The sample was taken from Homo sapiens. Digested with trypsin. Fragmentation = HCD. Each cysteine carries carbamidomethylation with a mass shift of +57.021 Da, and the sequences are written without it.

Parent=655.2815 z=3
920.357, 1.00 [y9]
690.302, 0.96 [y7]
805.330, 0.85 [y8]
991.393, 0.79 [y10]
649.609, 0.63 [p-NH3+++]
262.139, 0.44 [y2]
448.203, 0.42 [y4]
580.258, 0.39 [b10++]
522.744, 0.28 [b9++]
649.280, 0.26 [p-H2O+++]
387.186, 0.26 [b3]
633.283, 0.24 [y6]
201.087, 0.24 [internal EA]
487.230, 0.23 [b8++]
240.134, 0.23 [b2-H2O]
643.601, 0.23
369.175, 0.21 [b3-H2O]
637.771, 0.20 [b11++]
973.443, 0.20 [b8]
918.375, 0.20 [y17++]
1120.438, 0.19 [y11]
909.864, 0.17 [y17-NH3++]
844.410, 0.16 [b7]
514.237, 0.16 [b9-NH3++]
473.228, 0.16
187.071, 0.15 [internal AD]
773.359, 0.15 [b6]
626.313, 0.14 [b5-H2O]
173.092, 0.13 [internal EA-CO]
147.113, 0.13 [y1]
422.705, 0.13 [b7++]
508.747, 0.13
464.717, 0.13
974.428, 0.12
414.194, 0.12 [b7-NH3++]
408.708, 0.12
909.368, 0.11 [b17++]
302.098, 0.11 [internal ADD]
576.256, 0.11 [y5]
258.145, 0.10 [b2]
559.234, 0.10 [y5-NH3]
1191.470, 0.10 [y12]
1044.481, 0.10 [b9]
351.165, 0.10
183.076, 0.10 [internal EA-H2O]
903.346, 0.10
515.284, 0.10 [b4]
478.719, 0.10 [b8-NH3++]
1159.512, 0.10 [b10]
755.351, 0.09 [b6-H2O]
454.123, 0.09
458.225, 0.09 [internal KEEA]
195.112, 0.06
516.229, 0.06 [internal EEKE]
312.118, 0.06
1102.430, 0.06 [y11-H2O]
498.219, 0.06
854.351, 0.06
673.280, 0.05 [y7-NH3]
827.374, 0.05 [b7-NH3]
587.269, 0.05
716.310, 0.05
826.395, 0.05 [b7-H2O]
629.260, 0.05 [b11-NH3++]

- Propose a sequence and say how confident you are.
  KEEKEEAEADDGGQGEDK
Chance of being right: 99%